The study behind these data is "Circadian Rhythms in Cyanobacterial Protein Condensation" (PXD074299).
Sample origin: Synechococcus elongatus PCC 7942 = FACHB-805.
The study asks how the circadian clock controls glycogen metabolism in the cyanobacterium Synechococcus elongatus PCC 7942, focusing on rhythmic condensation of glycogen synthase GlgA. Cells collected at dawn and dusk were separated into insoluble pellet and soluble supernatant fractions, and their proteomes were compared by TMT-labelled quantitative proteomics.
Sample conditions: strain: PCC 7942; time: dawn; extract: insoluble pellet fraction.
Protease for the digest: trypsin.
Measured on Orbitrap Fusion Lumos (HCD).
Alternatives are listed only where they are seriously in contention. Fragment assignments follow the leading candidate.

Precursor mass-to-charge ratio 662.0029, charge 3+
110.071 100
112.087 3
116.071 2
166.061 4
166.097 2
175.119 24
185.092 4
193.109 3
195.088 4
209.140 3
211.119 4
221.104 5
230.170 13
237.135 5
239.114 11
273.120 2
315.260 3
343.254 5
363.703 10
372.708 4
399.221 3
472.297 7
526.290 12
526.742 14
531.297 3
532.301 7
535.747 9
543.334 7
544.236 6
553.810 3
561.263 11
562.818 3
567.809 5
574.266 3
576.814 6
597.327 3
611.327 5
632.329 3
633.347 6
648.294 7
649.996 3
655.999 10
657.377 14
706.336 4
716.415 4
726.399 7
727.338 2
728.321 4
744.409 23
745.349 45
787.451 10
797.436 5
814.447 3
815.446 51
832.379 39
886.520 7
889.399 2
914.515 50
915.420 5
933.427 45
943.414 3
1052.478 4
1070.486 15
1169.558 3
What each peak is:
175.119 y1 +R
561.263 y5
648.294 y6 +S
745.349 y7 +P
832.379 y8 +S
933.427 y9 +T
1070.486 y10 +H
535.747 y10^2
1169.558 y11 +V
343.254 b1 +[TMT6plex]-I
472.297 b2 +E
543.334 b3 +A
657.377 b4 +N
744.409 b5 +S
815.446 b6 +A
914.515 b7 +V
526.290 b8^2 +H
576.814 b9^2 +T
273.120 y2-NH3
544.236 y5-NH3
727.338 y7-H2O
728.321 y7-NH3
915.420 y9-H2O
1052.478 y10-H2O
526.742 y10-H2O^2
726.399 b5-H2O
797.436 b6-H2O
567.809 b9-H2O^2
611.327 b10-H2O^2
315.260 a1
716.415 a5
787.451 a6
886.520 a7
655.999 p-H2O^3
185.092 int SP
209.140 int VH-CO
211.119 int HT-CO
221.104 int HT-H2O
237.135 int VH
239.114 int HT
110.071 imm H
112.087 imm R-NH3
230.170 tag ion
Peptide call: [TMT6plex]-IEANSAVHTSPSPSSDR
Match confidence: confident, 99%
Could also be: none in contention
Bond coverage: 13 of 16
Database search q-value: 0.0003
Measured neutral mass: 1982.987 Da
Order not shown by the fragments: P13-D16